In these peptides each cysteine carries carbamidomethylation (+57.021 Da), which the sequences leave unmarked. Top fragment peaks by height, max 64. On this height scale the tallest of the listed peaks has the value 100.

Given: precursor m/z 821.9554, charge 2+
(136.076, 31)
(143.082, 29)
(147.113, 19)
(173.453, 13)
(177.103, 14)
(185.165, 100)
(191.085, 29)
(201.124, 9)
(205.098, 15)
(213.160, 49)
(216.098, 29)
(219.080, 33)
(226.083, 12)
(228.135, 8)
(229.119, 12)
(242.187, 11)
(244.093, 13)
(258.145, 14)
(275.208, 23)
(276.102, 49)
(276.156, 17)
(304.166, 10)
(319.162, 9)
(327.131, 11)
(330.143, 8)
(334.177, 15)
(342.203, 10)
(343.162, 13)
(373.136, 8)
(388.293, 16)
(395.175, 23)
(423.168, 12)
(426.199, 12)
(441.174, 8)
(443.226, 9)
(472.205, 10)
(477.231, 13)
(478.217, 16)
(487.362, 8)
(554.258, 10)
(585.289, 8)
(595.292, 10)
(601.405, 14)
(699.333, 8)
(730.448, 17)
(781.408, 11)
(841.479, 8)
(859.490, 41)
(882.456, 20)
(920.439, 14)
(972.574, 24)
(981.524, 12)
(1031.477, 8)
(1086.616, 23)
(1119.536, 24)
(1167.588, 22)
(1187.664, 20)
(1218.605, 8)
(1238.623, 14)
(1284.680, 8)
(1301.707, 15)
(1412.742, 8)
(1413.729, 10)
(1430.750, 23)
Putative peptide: IVENTNIEENVLKK
Certainty: 0.99
PTMs: none | Molecular formula: C71H123N19O25 | Intensity explained: 43% | Source protein: peptidylprolyl isomerase (HMPREF0397_1431, D5RDZ6) | Taxon: Fusobacterium nucleatum | Precursor neutral mass: 1641.896 Da | Residues whose order the peaks leave open: I1-V2
Annotated peaks:
(136.076, 31) (unassigned)
(143.082, 29) (unassigned)
(147.113, 19) (y1)
(173.453, 13) (unassigned)
(177.103, 14) (unassigned)
(185.165, 100) (a2)
(191.085, 29) (unassigned)
(201.124, 9) (unassigned)
(205.098, 15) (unassigned)
(213.160, 49) (b2)
(216.098, 29) (unassigned)
(219.080, 33) (unassigned)
(226.083, 12) (unassigned)
(228.135, 8) (unassigned)
(229.119, 12) (unassigned)
(242.187, 11) (unassigned)
(244.093, 13) (unassigned)
(258.145, 14) (unassigned)
(275.208, 23) (y2)
(276.102, 49) (unassigned)
(276.156, 17) (unassigned)
(304.166, 10) (unassigned)
(319.162, 9) (unassigned)
(327.131, 11) (unassigned)
(330.143, 8) (internal NTN)
(334.177, 15) (unassigned)
(342.203, 10) (b3)
(343.162, 13) (internal VEN)
(373.136, 8) (internal EEN)
(388.293, 16) (y3)
(395.175, 23) (unassigned)
(423.168, 12) (unassigned)
(426.199, 12) (unassigned)
(441.174, 8) (unassigned)
(443.226, 9) (internal NTNI)
(472.205, 10) (internal EENV)
(477.231, 13) (unassigned)
(478.217, 16) (unassigned)
(487.362, 8) (y4)
(554.258, 10) (unassigned)
(585.289, 8) (unassigned)
(595.292, 10) (unassigned)
(601.405, 14) (y5)
(699.333, 8) (unassigned)
(730.448, 17) (y6)
(781.408, 11) (unassigned)
(841.479, 8) (y7-H2O)
(859.490, 41) (y7)
(882.456, 20) (unassigned)
(920.439, 14) (unassigned)
(972.574, 24) (y8)
(981.524, 12) (unassigned)
(1031.477, 8) (unassigned)
(1086.616, 23) (y9)
(1119.536, 24) (unassigned)
(1167.588, 22) (unassigned)
(1187.664, 20) (y10)
(1218.605, 8) (unassigned)
(1238.623, 14) (unassigned)
(1284.680, 8) (y11-NH3)
(1301.707, 15) (y11)
(1412.742, 8) (y12-H2O)
(1413.729, 10) (y12-NH3)
(1430.750, 23) (y12)

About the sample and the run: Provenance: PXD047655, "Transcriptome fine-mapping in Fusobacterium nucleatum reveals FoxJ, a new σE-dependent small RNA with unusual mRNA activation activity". The material is from Fusobacterium nucleatum subsp. nucleatum ATCC 23726. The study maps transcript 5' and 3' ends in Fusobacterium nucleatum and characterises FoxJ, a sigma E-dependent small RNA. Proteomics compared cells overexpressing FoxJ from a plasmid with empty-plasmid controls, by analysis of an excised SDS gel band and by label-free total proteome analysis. Protein cleavage by trypsin. Setup: Orbitrap Fusion, HCD.